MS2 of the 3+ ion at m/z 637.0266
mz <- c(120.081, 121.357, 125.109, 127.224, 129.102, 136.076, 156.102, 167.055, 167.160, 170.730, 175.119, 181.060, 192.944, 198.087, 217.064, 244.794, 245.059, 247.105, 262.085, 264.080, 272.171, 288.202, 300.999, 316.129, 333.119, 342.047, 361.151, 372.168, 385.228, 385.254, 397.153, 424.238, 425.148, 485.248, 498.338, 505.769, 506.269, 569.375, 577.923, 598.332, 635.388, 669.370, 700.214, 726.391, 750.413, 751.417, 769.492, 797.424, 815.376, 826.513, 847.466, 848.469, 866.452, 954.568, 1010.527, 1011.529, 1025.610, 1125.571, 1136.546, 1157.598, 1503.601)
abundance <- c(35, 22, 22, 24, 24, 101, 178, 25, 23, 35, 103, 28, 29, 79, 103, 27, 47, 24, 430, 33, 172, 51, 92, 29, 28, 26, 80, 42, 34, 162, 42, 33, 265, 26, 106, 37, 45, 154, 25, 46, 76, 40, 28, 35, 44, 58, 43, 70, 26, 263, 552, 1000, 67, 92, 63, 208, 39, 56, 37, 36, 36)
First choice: FSHILAGASAQGK[+72.0211]ALLPR
Certainty: highly likely, 90%
Competing matches: -
Formula: C86H141N25O24 | Matched intensity: 26% | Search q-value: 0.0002 | From protein: Electron transfer flavoprotein subunit alpha (LOC113206140, A0A9C6TWW6) | Observed mass: 1908.058 Da | Order not shown by the fragments: F1-H3
Fragment ions: 120.081 immonium F, 175.119 y1, 272.171 y2, 372.168 b3, 385.254 y3, 485.248 b4, 498.338 y4, 569.375 y5, 598.332 b5, 669.370 b6, 726.391 b7, 769.492 y6, 797.424 b8, 826.513 y7, 866.452 b9-18, 954.568 y8, 1025.610 y9

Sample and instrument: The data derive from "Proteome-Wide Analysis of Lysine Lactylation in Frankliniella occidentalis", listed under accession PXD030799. The biological material was derived from Frankliniella sp. BIOUG14947-G11. Protein cleavage by trypsin. Setup: Q Exactive HF, HCD.